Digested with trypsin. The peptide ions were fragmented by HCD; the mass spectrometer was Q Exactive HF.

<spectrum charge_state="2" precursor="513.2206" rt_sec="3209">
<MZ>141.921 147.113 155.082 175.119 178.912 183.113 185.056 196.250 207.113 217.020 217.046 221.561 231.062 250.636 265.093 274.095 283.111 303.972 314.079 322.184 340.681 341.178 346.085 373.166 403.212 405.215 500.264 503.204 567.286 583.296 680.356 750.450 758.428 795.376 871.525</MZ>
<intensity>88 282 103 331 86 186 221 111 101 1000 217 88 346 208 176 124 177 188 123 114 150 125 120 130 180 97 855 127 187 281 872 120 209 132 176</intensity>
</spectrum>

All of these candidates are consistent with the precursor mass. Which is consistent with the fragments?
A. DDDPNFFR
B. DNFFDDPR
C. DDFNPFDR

Pick A, DDDPNFFR.

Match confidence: very high, 99%
Marked peaks: 175.119 -> y(1); 231.062 -> b(2); 322.184 -> y(2); 340.681 -> y(5)++; 346.085 -> b(3); 583.296 -> y(4); 680.356 -> y(5); 795.376 -> y(6)